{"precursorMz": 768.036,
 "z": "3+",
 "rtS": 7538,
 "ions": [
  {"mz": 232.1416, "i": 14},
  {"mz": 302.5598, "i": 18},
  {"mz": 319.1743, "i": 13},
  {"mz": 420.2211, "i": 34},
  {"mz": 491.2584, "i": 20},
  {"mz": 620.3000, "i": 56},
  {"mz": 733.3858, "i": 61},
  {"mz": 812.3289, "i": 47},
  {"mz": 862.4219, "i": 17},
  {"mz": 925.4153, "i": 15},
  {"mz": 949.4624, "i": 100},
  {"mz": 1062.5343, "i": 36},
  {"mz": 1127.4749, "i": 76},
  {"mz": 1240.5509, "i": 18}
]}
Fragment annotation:
232.1416: y2 +GR
319.1743: y3 +S
420.2211: y4 +T
491.2584: y5 +A
620.3000: y6 +E
733.3858: y7 +L
862.4219: y8 +E
949.4624: y9 +S
1062.5343: y10 +L
812.3289: b7
925.4153: b8 +L
1127.4749: b10 +SD
1240.5509: b11 +L
Putative IDs:
#1 HSWGNTELSDLLSELEATSGR: 99%
Modifications: none; Elemental formula: C97H152N28O37; Monoisotopic mass: 2301.0873 Da; Share of listed intensity explained: 97%; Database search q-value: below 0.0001; Observed mass: 2301.086 Da

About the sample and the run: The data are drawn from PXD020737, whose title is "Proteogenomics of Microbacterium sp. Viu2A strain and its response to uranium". Sample organism: Microbacterium sp. The peptides come from proteins digested with trypsin. Data were collected on Q Exactive HF.